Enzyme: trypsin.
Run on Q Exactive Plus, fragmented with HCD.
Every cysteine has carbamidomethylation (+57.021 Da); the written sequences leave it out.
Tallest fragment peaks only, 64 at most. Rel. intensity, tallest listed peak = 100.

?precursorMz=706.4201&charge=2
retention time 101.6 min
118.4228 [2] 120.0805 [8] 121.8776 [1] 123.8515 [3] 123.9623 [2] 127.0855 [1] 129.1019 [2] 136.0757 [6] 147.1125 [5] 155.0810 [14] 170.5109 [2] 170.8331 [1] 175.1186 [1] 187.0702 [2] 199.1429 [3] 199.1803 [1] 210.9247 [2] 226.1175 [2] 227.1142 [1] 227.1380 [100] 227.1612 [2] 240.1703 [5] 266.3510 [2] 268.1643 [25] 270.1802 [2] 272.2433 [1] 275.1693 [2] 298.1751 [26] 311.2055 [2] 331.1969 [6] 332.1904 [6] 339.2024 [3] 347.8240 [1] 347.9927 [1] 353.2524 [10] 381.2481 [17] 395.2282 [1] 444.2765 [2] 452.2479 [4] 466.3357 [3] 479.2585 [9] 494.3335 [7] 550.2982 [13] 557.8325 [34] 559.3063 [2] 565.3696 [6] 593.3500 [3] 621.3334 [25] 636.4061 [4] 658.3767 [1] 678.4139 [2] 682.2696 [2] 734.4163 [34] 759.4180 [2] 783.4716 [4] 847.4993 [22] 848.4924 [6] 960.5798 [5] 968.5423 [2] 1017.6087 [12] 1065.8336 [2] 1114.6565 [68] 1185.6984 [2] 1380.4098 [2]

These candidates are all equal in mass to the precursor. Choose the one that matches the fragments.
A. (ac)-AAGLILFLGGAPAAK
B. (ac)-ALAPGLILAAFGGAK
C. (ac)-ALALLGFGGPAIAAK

B: (ac)-ALAPGLILAAFGGAK.

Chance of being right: 0.99
Peak annotations:
147.1125,y1
275.1693,y3
332.1904,y4
479.2585,y5
550.2982,y6
621.3334,y7
734.4163,y8
847.4993,y9
960.5798,y10
1017.6087,y11
1114.6565,y12
557.8325,y12++
1185.6984,y13
593.3500,y13++
227.1380,b2
298.1751,b3
395.2282,b4
452.2479,b5
678.4139,b7
129.1019,y1-H2O
199.1429,a2
270.1802,a3
127.0855,int PG-CO
155.0810,int PG
226.1175,int APG
268.1643,int PGL
339.2024,int LAPG
381.2481,int PGLI
494.3335,int PGLIL
565.3696,int PGLILA
120.0805,Imm-F
Further peaks fit a co-eluting peptide: VQSGFTTYSGEGFTVDLPSK, charge 3, m/z 707.35; its peaks: y3 331.1969, y4 444.2765, y5 559.3063, y6 658.3767, y7 759.4180